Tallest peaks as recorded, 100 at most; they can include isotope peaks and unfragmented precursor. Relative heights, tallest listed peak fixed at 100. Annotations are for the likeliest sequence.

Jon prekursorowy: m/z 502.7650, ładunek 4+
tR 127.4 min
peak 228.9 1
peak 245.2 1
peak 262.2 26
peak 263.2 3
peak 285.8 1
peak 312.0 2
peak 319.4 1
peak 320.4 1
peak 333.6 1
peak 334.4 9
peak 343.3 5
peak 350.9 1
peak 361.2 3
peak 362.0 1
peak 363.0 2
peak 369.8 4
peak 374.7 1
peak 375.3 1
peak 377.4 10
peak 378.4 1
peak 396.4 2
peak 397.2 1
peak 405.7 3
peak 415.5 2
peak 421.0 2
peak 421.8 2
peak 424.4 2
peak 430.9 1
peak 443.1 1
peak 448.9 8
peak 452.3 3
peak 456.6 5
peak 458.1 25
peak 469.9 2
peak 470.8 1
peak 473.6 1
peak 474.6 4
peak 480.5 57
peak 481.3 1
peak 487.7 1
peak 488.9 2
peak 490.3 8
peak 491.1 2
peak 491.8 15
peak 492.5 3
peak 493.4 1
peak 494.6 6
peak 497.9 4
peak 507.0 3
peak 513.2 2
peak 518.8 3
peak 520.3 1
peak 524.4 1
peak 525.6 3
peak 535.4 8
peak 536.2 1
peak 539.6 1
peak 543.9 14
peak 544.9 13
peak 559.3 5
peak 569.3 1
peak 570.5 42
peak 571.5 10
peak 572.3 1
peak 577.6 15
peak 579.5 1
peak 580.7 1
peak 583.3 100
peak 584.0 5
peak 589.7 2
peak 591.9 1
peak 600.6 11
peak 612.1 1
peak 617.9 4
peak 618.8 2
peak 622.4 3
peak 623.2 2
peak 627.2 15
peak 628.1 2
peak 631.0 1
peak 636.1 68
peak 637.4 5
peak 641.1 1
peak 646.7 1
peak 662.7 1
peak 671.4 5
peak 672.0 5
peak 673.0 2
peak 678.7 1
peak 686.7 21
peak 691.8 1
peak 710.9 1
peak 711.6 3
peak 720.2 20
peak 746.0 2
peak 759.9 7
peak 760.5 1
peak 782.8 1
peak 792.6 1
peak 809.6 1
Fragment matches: y2 (262.2), b4 2+ (334.4), b1 (343.3), y3 (377.4), y3 13C (378.4), y4 (490.3), y9 2+ (543.9), b3 (570.5), b3 13C (571.5), y10 2+ (600.6), b10 2+ (622.4), y11 2+ (636.1), y5 (637.4), y12 2+ (671.4), b11 2+ (686.7), y13 2+ (720.2)
Putative peptide: [+229.1629]-ILNPAAIPEGQFIDSR with a calcium ion in place of two protons (+37.947 Da) (unlocalised)
Estimated confidence: 90%
Observed mass: 2007.031 Da

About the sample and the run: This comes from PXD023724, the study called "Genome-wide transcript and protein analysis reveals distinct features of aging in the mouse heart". In terms of species, the sample is from Mus musculus. The sample: strain: Diversity Outbred; material: heart; mixed in run: 10 mice of ages 6, 12 and 18 months, both sexes. Proteins were subjected to digestion with trypsin. MS/MS on Orbitrap Fusion, fragmentation by CID. Fragment masses are of low resolution, good to about 0.5 m/z.